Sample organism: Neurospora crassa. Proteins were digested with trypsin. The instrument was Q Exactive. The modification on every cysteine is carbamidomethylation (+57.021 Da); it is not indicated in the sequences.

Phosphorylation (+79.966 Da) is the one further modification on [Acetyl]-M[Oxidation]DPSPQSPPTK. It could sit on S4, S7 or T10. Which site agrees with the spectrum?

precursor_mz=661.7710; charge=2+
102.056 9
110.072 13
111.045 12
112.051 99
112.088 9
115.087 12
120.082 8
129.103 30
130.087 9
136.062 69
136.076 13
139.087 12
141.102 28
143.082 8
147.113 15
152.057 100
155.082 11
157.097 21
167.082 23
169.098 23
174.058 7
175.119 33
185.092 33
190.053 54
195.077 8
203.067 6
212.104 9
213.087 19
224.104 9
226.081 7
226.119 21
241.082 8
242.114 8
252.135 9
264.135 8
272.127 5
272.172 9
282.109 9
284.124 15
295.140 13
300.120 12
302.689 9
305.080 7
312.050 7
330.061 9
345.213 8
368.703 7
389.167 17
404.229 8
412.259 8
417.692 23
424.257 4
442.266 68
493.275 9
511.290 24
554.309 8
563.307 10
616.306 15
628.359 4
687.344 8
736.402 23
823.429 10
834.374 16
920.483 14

Position of the modification: S7. Written out: [Acetyl]-M[Oxidation]DPSPQS[Phospho]PPTK. Modification at S7 explains y7++ at 417.692 and y7 at 834.374; modification at S4 does not. A modification at S7 accounts for y3 at 345.213 and y4 at 442.266, whereas one at T10 does not.

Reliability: almost certain, 99%
Fragment assignments: y1-H2O 129.103 | y1-NH3 130.087 | y1 147.113 | b1 190.053 | b2-CH4SO 241.082 | int DPS-H2O 282.109 | int DPS 300.120 | b2 305.080 | y3 345.213 | y7-H3PO4++ 368.703 | y7++ 417.692 | y4-H2O 424.257 | y4 442.266 | y5-H3PO4 511.290 | y7-H3PO4 736.402 | y8-H3PO4 823.429 | y7 834.374 | y9-H3PO4 920.483